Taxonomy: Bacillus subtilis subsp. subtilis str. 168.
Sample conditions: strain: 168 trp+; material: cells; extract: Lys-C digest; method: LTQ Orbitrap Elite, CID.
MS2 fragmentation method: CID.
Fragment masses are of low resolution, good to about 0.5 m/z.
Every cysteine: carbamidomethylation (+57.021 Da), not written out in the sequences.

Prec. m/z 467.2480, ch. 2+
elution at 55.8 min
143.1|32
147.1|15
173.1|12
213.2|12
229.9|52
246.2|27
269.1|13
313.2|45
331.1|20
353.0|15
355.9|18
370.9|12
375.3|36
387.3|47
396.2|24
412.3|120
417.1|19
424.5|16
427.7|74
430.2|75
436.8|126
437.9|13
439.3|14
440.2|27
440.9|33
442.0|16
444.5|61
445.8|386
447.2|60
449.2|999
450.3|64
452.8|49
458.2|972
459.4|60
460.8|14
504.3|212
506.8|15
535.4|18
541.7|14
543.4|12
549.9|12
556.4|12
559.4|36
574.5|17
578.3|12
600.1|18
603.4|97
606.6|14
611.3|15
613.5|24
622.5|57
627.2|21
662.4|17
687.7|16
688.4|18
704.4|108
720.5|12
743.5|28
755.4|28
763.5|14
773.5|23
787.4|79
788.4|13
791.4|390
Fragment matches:
* 246.2 = y2
* 375.3 = y3
* 504.3 = y4
* 603.4 = y5
* 704.4 = y6
* 791.4 = y7
* 396.2 = y7^2
* 143.1 = b1
* 430.2 = b4
* 559.4 = b5
* 787.4 = b7
* 773.5 = y7-18
* 313.2 = b3-18
* 412.3 = b4-18
* 458.2 = precursor-18^2
* 788.4 = b7 iso1
What it could be:
1) (+43.01)-VSTVEEVK, 0.85
2) another sequence or form, 0.15
Chemical formula: C39H68N10O16; Share of listed intensity explained: 46%; Bonds covered: 7 of 7; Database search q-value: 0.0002; Protein: Large ribosomal subunit protein uL10 (rplJ, P42923); Protein positions: 117-124; Protein's organism: Bacillus subtilis; Precursor neutral mass: 932.481 Da; Order not fixed by the main ion series: none